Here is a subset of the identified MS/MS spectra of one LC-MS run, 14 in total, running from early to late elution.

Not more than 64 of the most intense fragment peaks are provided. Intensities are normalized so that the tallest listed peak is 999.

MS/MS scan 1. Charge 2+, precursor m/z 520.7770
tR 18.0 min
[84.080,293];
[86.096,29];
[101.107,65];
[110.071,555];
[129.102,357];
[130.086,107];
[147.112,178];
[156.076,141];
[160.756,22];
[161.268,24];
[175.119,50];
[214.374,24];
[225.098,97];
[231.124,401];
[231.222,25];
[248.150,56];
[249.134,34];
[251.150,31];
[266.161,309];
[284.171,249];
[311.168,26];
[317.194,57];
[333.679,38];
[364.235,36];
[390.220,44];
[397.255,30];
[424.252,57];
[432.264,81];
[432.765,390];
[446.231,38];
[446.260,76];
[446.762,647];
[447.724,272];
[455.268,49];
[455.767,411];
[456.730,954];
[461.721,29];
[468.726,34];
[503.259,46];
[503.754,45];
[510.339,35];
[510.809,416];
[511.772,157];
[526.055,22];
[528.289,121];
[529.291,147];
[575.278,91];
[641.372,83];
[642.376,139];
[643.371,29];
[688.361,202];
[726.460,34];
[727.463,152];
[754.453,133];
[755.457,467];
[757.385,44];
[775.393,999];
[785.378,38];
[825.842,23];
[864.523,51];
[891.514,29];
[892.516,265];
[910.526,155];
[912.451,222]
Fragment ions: [(175.119, "y1"), (317.194, "y3"), (446.231, "y4"), (575.278, "y5"), (688.361, "y6"), (775.393, "y7"), (912.451, "y8"), (456.730, "y8(2+)"), (266.161, "b2"), (757.385, "y7-H2O"), (447.724, "y8-H2O(2+)"), (248.150, "b2-H2O"), (249.134, "b2-NH3"), (101.107, "a1"), (511.772, "prec-H2O(2+)"), (84.080, "imm. K-NH3"), (86.096, "imm. L/I"), (110.071, "imm. H")]
ID: KHSLEEAAR
Conf.: 99%
Alternative assignments: none found
Cleavages seen: 7 of 8
Probably mixed in: KRQDIIHK/2 at m/z 519.31, with y1 147.112, y2 284.171, y3 397.255, y4 510.339, b4 528.289, b5 641.372, b6 754.453, b7 891.514

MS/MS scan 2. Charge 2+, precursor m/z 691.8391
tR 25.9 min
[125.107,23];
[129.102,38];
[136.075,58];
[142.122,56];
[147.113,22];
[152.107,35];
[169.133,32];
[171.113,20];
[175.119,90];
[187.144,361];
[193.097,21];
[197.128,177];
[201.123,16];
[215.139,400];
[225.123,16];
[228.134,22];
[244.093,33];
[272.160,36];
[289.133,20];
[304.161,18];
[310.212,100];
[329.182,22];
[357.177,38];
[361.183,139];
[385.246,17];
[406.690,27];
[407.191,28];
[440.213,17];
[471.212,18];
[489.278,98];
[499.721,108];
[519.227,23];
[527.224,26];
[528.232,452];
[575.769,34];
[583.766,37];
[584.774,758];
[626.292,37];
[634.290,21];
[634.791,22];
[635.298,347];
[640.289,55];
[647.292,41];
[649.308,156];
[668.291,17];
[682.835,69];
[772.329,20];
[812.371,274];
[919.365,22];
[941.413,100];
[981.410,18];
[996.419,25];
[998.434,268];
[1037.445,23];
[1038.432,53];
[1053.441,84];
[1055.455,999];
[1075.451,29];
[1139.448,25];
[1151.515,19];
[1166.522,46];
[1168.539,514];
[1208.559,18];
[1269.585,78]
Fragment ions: [(175.119, "y1"), (304.161, "y2"), (361.183, "y3"), (489.278, "y4"), (649.308, "y5"), (812.371, "y6"), (406.690, "y6(2+)"), (941.413, "y7"), (471.212, "y7(2+)"), (998.434, "y8"), (499.721, "y8(2+)"), (1055.455, "y9"), (528.232, "y9(2+)"), (1168.539, "y10"), (584.774, "y10(2+)"), (1269.585, "y11"), (635.298, "y11(2+)"), (215.139, "b2"), (385.246, "b4"), (1208.559, "b11"), (981.410, "y8-NH3"), (1037.445, "y9-H2O"), (1038.432, "y9-NH3"), (519.227, "y9-H2O(2+)"), (1151.515, "y10-NH3"), (575.769, "y10-H2O(2+)"), (626.292, "y11-H2O(2+)"), (197.128, "b2-H2O"), (310.212, "b3-H2O"), (187.144, "a2"), (682.835, "prec-H2O(2+)"), (171.113, "internal-LG"), (228.134, "internal-LGG"), (244.093, "internal-GGE"), (272.160, "internal-TLG"), (289.133, "internal-C(cam)K"), (329.182, "internal-TLGG"), (357.177, "internal-LGGE"), (136.075, "imm. Y"), (407.191, "y6(2+) 13C")]
ID: LTLGGEYC(cam)KGER
Conf.: 99%
Alternative assignments: none found
Cleavages seen: 11 of 11

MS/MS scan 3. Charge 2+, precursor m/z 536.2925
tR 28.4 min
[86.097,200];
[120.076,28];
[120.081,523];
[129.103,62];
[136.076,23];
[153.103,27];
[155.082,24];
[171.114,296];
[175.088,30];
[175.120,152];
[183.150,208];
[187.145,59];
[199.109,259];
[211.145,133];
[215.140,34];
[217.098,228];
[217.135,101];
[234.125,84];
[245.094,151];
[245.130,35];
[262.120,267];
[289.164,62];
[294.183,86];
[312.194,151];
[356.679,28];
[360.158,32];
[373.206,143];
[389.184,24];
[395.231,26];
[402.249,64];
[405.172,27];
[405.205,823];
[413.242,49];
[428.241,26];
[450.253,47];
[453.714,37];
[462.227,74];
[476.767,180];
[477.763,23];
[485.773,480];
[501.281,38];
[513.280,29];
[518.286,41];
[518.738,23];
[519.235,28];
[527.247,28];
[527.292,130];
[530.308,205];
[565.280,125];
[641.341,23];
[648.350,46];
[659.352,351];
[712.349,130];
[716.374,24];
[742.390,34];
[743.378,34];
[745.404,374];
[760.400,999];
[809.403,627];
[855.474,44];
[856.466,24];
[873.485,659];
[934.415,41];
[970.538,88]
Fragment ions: [(175.120, "y1"), (289.164, "y2"), (402.249, "y3"), (530.308, "y4"), (659.352, "y5"), (760.400, "y6"), (873.485, "y7"), (970.538, "y8"), (485.773, "y8(2+)"), (199.109, "b2"), (312.194, "b3"), (413.242, "b4"), (513.280, "y4-NH3"), (641.341, "y5-H2O"), (742.390, "y6-H2O"), (743.378, "y6-NH3"), (855.474, "y7-H2O"), (856.466, "y7-NH3"), (428.241, "y7-H2O(2+)"), (476.767, "y8-H2O(2+)"), (294.183, "b3-H2O"), (395.231, "b4-H2O"), (171.114, "a2"), (527.292, "prec-H2O(2+)"), (183.150, "internal-PL-CO"), (187.145, "internal-LT-CO"), (211.145, "internal-PL"), (215.140, "internal-LT"), (86.097, "imm. L/I")]
ID: TPLTEQLNR
Conf.: 99%
Alternative assignments: none found
Cleavages seen: 8 of 8
Probably mixed in: FNPFDM(ox)KR/2 at m/z 535.76, with b2 262.120, y3 450.253, y4 565.280, y5 712.349, y6 809.403

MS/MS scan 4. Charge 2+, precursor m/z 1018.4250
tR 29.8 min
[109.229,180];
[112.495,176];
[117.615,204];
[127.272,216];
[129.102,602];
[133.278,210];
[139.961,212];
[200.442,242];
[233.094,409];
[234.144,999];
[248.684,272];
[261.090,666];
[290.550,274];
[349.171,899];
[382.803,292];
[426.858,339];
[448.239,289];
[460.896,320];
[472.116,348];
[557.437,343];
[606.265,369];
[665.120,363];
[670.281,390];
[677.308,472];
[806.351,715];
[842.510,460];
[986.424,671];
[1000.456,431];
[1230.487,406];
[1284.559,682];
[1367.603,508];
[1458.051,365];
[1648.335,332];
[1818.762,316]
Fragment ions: [(234.144, "y2"), (349.171, "y3"), (448.239, "y4"), (677.308, "y6"), (806.351, "y7"), (1284.559, "y11"), (261.090, "b2"), (129.102, "y1-H2O"), (233.094, "a2"), (986.424, "prec-CH4SO(2+)")]
ID: METDKM(ox)SYDIENDVDSK
Conf.: 90%
Alternative assignments: none found
Cleavages seen: 7 of 16

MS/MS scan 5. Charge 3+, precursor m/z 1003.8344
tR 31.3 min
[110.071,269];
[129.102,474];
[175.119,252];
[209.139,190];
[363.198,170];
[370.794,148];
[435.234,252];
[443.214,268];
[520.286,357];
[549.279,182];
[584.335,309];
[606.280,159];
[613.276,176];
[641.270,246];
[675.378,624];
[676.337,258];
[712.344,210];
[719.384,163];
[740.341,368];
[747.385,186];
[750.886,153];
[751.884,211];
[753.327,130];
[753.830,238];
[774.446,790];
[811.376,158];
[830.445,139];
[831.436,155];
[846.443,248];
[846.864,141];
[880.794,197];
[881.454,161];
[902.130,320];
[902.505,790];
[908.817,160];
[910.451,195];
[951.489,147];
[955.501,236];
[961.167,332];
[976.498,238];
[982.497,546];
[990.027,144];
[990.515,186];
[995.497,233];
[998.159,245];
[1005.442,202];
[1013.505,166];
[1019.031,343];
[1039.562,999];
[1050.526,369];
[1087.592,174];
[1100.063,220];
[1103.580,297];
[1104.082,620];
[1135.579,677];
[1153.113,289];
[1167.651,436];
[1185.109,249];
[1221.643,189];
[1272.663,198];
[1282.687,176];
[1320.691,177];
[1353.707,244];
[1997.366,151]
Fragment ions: [(175.119, "y1"), (363.198, "y3"), (675.378, "y7"), (774.446, "y8"), (902.505, "y9"), (1039.562, "y10"), (520.286, "y10(2+)"), (1167.651, "y11"), (584.335, "y11(2+)"), (1282.687, "y12"), (750.886, "y14(2+)"), (1050.526, "y21(2+)"), (1100.063, "y22(2+)"), (1135.579, "y23(2+)"), (1185.109, "y24(2+)"), (902.130, "y27(3+)"), (641.270, "b6"), (740.341, "b7"), (811.376, "b8"), (910.451, "b9"), (1013.505, "y20-NH3(2+)"), (1103.580, "y23-CH4SO(2+)"), (1153.113, "y24-CH4SO(2+)"), (676.337, "b7-CH4SO"), (846.443, "b9-CH4SO"), (613.276, "a6"), (712.344, "a7"), (982.497, "prec-CH4SO(3+)"), (998.159, "prec-NH3(3+)"), (435.234, "internal-PTHV"), (110.071, "imm. H"), (1104.082, "y23-CH4SO(2+) 13C")]
ID: ASM(ox)PTHVAVGGALSVDM(ox)ADKHQVGAALSTR
Conf.: 90%
Alternative assignments: none found
Cleavages seen: 14 of 29

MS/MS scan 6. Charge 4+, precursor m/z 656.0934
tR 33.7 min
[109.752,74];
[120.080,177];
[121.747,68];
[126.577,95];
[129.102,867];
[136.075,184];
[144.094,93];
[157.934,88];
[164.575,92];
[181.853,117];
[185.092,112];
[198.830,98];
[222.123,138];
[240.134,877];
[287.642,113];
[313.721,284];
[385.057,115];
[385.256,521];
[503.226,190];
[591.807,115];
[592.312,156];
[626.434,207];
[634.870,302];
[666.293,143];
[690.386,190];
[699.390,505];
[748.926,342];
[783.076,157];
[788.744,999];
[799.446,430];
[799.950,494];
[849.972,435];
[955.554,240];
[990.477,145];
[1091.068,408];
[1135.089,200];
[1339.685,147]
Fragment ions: [(385.256, "y3"), (626.434, "y5"), (313.721, "y5(2+)"), (955.554, "y8"), (634.870, "y11(2+)"), (699.390, "y12(2+)"), (748.926, "y13(2+)"), (799.446, "y14(2+)"), (849.972, "y15(2+)"), (788.744, "y21(3+)"), (591.807, "y21(4+)"), (690.386, "y12-H2O(2+)"), (240.134, "b2-H2O"), (185.092, "internal-PS"), (503.226, "internal-PSFGN"), (120.080, "imm. F"), (136.075, "imm. Y"), (799.950, "y14(2+) 13C")]
ID: EKPSFGNYTTVEANKDVDLKPLR
Conf.: 90%
Alternative assignments: none found
Cleavages seen: 9 of 22

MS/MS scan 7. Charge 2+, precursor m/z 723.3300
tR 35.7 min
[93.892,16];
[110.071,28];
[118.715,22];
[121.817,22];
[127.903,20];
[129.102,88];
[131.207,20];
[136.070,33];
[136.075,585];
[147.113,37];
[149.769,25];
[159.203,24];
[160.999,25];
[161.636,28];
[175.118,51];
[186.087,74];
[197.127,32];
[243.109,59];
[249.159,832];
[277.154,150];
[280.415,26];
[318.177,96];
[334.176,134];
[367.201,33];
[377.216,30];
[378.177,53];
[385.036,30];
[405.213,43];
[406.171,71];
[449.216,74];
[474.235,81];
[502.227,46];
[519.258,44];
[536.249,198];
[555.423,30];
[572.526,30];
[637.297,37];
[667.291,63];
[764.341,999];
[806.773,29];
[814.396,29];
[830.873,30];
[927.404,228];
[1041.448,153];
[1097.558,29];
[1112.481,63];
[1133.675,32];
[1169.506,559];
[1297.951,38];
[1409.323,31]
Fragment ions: [(147.113, "y1"), (318.177, "y4"), (449.216, "y5"), (536.249, "y6"), (667.291, "y7"), (764.341, "y8"), (927.404, "y9"), (1041.448, "y10"), (1112.481, "y11"), (1169.506, "y12"), (277.154, "b2"), (334.176, "b3"), (405.213, "b4"), (519.258, "b5"), (129.102, "y1-H2O"), (502.227, "b5-NH3"), (249.159, "a2"), (377.216, "a4"), (186.087, "internal-AN"), (243.109, "internal-GAN"), (406.171, "internal-GANY"), (136.075, "imm. Y")]
ID: YIGANYPMSMGGGK
Conf.: 99%
Alternative assignments: none found
Cleavages seen: 10 of 13

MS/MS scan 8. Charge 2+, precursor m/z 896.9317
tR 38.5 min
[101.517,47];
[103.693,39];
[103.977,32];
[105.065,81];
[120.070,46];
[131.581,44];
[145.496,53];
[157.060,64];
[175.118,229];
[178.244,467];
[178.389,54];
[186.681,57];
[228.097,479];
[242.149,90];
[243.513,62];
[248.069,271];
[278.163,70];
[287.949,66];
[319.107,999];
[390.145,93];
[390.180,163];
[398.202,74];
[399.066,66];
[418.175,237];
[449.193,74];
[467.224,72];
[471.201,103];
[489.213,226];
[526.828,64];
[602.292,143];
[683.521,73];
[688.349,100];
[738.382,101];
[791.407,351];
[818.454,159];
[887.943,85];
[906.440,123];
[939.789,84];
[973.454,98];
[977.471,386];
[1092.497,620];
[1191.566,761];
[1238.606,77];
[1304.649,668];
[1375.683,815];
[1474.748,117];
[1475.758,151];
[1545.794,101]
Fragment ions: [(175.118, "y1"), (791.407, "y6"), (906.440, "y7"), (977.471, "y8"), (1092.497, "y9"), (1191.566, "y10"), (1304.649, "y11"), (1375.683, "y12"), (688.349, "y12(2+)"), (1474.748, "y13"), (1545.794, "y14"), (248.069, "b2"), (319.107, "b3"), (418.175, "b4"), (489.213, "b5"), (602.292, "b6"), (471.201, "b5-H2O"), (390.180, "a4"), (242.149, "internal-AVA"), (1475.758, "y13 13C")]
ID: SC(cam)AVALVDADIKMEDR
Conf.: 99%
Alternative assignments: none found
Cleavages seen: 10 of 15

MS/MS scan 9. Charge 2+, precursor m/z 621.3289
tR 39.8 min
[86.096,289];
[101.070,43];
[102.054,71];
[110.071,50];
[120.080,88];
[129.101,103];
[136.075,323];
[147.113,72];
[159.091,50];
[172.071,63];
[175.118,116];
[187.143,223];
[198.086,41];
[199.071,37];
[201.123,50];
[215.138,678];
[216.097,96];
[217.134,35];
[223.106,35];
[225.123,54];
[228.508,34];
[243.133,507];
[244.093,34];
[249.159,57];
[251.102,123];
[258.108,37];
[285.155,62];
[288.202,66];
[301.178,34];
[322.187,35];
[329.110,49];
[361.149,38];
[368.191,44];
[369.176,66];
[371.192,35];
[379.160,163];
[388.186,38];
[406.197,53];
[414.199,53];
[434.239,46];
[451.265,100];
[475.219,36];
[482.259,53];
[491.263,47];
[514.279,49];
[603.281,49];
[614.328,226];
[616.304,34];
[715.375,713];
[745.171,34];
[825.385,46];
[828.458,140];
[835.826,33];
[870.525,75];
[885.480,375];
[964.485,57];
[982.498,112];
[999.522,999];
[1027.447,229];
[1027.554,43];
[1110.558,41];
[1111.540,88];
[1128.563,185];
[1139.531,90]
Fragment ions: [(175.118, "y1"), (288.202, "y2"), (451.265, "y3"), (614.328, "y4"), (715.375, "y5"), (828.458, "y6"), (885.480, "y7"), (999.522, "y8"), (1128.563, "y9"), (243.133, "b2"), (414.199, "b4"), (434.239, "y3-NH3"), (982.498, "y8-NH3"), (491.263, "y8-H2O(2+)"), (1110.558, "y9-H2O"), (1111.540, "y9-NH3"), (225.123, "b2-H2O"), (215.138, "a2"), (172.071, "internal-NG"), (216.097, "internal-EN-CO"), (244.093, "internal-EN"), (285.155, "internal-NGL"), (86.096, "imm. L/I"), (102.054, "imm. E"), (136.075, "imm. Y")]
ID: LENGLTYYIR
Conf.: 99%
Alternative assignments: none found
Cleavages seen: 9 of 9

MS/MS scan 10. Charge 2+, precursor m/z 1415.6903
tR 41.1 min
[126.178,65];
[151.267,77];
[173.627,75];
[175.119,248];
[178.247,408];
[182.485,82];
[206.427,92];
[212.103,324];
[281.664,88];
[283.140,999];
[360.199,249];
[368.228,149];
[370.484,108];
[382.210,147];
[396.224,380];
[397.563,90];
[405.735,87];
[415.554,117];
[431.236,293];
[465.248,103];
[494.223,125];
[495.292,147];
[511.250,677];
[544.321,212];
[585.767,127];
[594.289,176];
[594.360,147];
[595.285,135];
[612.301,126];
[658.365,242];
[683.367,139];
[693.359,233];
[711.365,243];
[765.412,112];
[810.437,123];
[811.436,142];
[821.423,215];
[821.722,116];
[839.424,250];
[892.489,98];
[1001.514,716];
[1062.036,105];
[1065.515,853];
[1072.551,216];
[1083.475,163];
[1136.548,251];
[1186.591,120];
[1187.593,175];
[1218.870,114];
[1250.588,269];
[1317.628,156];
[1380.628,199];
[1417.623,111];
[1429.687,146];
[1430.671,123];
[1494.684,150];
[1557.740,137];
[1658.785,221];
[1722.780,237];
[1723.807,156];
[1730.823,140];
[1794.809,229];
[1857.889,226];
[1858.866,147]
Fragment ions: [(175.119, "y1"), (360.199, "y3"), (431.236, "y4"), (544.321, "y5"), (658.365, "y6"), (821.423, "y7"), (1065.515, "y9"), (1136.548, "y10"), (1250.588, "y11"), (1722.780, "y15"), (594.360, "b6"), (810.437, "b8"), (1001.514, "y9-CH4SO"), (1072.551, "y10-CH4SO"), (1186.591, "y11-CH4SO"), (1429.687, "y13-CH4SO"), (1557.740, "y14-CH4SO"), (1658.785, "y15-CH4SO"), (1857.889, "y17-CH4SO"), (283.140, "internal-PNA"), (382.210, "internal-VPNA"), (396.224, "internal-PNAI"), (511.250, "internal-PNAID"), (612.301, "internal-PNAIDT"), (1187.593, "y11-CH4SO 13C")]
ID: VVPNAIDTVQATQNENAPM(ox)YNLAGQR
Conf.: 90%
Alternative assignments: none found
Cleavages seen: 12 of 25

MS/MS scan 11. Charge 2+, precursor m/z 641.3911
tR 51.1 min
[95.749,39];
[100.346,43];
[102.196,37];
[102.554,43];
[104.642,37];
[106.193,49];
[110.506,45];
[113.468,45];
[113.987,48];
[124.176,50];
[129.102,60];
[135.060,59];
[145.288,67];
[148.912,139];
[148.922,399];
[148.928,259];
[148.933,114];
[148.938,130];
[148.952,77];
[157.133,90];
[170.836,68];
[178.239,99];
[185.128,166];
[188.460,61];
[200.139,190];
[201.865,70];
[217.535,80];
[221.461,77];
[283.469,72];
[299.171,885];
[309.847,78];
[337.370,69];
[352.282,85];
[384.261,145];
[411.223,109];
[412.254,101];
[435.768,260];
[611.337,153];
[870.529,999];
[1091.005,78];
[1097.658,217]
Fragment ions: [(870.529, "y8"), (435.768, "y8(2+)"), (1097.658, "y10"), (185.128, "b2"), (299.171, "b3"), (412.254, "b4"), (129.102, "y1-H2O"), (157.133, "a2"), (384.261, "a4"), (411.223, "internal-PELA"), (611.337, "internal-PELASL")]
ID: IANLPELASLIK
Conf.: 90%
Alternative assignments: none found
Cleavages seen: 3 of 11

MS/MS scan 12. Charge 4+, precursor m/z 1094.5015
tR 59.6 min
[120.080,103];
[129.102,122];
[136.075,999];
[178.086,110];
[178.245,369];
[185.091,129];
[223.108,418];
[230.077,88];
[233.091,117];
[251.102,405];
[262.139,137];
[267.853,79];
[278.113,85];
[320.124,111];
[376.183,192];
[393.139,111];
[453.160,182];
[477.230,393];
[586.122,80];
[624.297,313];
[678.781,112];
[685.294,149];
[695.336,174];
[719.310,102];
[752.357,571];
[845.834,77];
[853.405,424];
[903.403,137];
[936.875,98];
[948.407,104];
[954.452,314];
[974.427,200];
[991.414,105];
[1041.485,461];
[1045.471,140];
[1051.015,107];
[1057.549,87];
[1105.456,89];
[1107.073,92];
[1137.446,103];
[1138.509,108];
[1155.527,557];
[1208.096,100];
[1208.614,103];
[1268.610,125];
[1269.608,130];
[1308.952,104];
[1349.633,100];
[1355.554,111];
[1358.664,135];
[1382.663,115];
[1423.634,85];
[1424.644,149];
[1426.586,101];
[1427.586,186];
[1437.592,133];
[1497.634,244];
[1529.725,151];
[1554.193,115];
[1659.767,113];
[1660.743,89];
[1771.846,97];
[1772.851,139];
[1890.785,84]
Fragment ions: [(262.139, "y2"), (376.183, "y3"), (477.230, "y4"), (624.297, "y5"), (695.336, "y6"), (752.357, "y7"), (853.405, "y8"), (954.452, "y9"), (1041.485, "y10"), (1155.527, "y11"), (1268.610, "y12"), (1382.663, "y13"), (1529.725, "y14"), (1771.846, "y16"), (1208.096, "y22(2+)"), (251.102, "b2"), (453.160, "b4"), (1137.446, "b10"), (1355.554, "b12"), (1426.586, "b13"), (1497.634, "b14"), (1423.634, "b26(2+)"), (1554.193, "b28(2+)"), (129.102, "y1-H2O"), (1349.633, "y25-NH3(2+)"), (233.091, "b2-H2O"), (320.124, "b3-H2O"), (936.875, "b17-NH3(2+)"), (223.108, "a2"), (185.091, "internal-PS"), (230.077, "internal-ND"), (278.113, "internal-YN"), (393.139, "internal-YND"), (685.294, "internal-PSEYHA"), (120.080, "imm. F"), (136.075, "imm. Y"), (1269.608, "y12 13C"), (1772.851, "y16 13C")]
ID: YSSDPSEYHAFAAAYNDATTIAEKLEFNINSTTGAFTNDK
Conf.: 99%
Alternative assignments: none found
Cleavages seen: 21 of 39

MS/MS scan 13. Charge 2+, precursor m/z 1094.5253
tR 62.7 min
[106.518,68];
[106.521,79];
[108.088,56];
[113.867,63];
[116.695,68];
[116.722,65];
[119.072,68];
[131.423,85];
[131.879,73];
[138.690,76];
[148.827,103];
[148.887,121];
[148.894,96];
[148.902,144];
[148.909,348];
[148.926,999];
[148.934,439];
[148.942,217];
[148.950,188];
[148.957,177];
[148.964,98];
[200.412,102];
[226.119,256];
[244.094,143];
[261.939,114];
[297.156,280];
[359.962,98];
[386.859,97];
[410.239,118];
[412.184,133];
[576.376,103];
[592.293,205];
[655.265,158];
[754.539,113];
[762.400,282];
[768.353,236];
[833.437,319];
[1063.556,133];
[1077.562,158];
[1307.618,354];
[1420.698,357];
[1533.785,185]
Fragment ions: [(592.293, "y5"), (762.400, "y7"), (833.437, "y8"), (1077.562, "y10"), (1307.618, "y12"), (1420.698, "y13"), (1533.785, "y14"), (244.094, "b2"), (655.265, "b6"), (768.353, "b7"), (297.156, "internal-PQA"), (410.239, "internal-PQAI"), (412.184, "internal-DPQA")]
ID: NEDPQAIIDDMLAGLDTTQK
Conf.: 90%
Alternative assignments: none found
Cleavages seen: 8 of 19

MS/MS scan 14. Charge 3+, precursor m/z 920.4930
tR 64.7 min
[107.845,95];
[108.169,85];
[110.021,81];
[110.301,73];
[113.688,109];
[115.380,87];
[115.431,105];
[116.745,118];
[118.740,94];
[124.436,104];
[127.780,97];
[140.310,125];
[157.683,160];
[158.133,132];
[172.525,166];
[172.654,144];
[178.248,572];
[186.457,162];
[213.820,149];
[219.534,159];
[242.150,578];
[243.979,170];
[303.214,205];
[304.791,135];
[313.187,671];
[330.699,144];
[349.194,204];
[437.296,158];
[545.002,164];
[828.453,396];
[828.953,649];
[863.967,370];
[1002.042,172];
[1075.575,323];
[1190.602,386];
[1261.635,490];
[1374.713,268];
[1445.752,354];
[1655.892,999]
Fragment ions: [(303.214, "y2"), (1075.575, "y9"), (1190.602, "y10"), (1261.635, "y11"), (1374.713, "y12"), (1445.752, "y13"), (1655.892, "y15"), (828.453, "y15(2+)"), (863.967, "y16(2+)"), (1002.042, "y18(2+)"), (242.150, "b3"), (313.187, "b4"), (828.953, "y15(2+) 13C")]
ID: AGIAIAEMYLAPLALADSVLTENEKR
Conf.: 90%
Alternative assignments: none found
Cleavages seen: 11 of 25

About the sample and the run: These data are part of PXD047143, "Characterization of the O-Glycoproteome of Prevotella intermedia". Taxon: Prevotella intermedia ATCC 25611 = DSM 20706. Prevotella intermedia was fractionated into membrane, soluble, detergent-extracted inner membrane and outer membrane vesicle samples to characterise its O-glycoproteome. Some membrane and vesicle samples were partially deglycosylated with trifluoromethanesulfonic acid. Proteins were separated by SDS-PAGE into 12 gel segments, digested and analysed by LC-MS/MS. Sample conditions: strain: ATCC 25611. The peptides result from digestion with trypsin. Instrument = Orbitrap Fusion Lumos.